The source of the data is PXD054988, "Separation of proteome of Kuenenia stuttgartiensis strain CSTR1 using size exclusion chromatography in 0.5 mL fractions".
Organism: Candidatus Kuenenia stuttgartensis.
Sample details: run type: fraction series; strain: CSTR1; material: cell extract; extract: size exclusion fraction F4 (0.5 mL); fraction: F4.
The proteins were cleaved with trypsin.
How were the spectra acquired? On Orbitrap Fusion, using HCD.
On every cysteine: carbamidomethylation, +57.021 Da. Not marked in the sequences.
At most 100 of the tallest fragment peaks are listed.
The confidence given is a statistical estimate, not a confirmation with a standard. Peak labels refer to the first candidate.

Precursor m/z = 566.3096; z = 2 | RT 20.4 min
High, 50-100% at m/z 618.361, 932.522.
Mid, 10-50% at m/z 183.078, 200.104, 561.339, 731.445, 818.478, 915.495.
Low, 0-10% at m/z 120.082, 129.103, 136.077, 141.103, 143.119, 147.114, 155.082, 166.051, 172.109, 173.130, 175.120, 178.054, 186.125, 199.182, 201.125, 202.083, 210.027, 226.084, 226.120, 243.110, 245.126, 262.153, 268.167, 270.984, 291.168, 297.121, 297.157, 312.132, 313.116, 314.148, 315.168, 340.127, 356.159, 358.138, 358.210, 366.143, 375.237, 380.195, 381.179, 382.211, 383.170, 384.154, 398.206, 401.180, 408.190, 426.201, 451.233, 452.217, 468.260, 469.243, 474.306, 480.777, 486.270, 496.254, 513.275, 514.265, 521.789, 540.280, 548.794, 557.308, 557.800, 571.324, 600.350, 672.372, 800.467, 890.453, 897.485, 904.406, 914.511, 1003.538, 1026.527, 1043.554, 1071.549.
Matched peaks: 172.11 [a(2)] | 173.13 [SL-CO internal] | 175.12 [y(1)] | 183.08 [b(2)-NH3] | 200.10 [b(2)] | 201.13 [SL internal] | 202.08 [NS internal] | 243.11 [QN internal] | 245.13 [y(2)-NH3] | 262.15 [y(2)] | 297.12 [b(3)-NH3] | 297.16 [NSL-H2O internal] | 314.15 [b(3)] | 315.17 [NSL internal] | 358.21 [y(3)-NH3] | 375.24 [y(3)] | 383.17 [b(4)-H2O] | 384.15 [b(4)-NH3] | 401.18 [b(4)] | 474.31 [y(4)] | 486.27 [a(5)] | 496.25 [b(5)-H2O] | 514.27 [b(5)] | 521.79 [y(10)-H2O++] | 557.31 [precursor-H2O++] | 557.80 [precursor-NH3++] | 561.34 [y(5)] | 600.35 [y(6)-H2O] | 618.36 [y(6)] | 731.45 [y(7)] | 800.47 [y(8)-H2O] | 818.48 [y(8)] | 914.51 [y(9)-H2O] | 915.50 [y(9)-NH3] | 932.52 [y(9)] | 1043.55 [y(10)-NH3]
Likeliest peptide: AQNSLGSVLSR
Certainty: secure
PTMs: none
Monoisotopic mass: 1130.6044 Da
Precursor error: +0.2 ppm
Bonds covered: 9 of 10
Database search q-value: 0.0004
Measured neutral mass: 1130.605 Da
Stretches of unproven order: A1-Q2